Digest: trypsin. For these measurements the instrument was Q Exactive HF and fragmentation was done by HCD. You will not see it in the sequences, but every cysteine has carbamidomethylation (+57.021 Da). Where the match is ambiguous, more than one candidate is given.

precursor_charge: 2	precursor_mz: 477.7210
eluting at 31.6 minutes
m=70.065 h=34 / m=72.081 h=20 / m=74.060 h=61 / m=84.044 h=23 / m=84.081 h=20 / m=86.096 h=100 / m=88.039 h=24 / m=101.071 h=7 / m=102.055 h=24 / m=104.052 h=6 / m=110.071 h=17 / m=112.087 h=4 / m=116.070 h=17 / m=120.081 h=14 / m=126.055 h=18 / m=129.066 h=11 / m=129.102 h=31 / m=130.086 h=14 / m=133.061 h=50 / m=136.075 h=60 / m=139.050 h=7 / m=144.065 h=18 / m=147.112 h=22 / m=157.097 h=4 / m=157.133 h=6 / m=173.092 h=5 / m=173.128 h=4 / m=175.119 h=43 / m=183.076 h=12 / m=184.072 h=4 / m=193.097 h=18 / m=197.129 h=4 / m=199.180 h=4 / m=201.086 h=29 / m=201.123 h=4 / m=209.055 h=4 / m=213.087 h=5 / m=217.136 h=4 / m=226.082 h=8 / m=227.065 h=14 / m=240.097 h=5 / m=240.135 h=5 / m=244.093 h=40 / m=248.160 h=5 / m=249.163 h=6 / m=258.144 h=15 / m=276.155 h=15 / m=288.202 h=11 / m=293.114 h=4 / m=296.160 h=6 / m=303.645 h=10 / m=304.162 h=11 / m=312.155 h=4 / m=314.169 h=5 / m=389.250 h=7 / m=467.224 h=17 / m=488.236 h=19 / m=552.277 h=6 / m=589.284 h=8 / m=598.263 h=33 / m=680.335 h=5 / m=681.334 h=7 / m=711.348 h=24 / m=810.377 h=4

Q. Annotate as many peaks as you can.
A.
* 175.119 = y1
* 304.162 = y2
* 467.224 = y3
* 598.263 = y4
* 711.348 = y5
* 244.093 = b2
* 226.082 = b2-H2O
* 227.065 = b2-NH3
* 88.039 = a1
* 84.044 = Imm-E-H2O
* 86.096 = Imm-L/I
* 101.071 = Imm-Q
* 102.055 = Imm-E
* 104.052 = Imm-M
* 112.087 = Imm-R-NH3
* 136.075 = Imm-Y

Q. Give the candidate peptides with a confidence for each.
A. DQIMYER, very strong

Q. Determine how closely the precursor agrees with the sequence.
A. The expected m/z is 477.7211, making the error -0.2 ppm.

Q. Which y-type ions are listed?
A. y1, y2, y3, y4 and y5.

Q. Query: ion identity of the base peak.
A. Ion: Imm-L/I. m/z: 86.096. Corresponds to the immonium ion of leucine or isoleucine.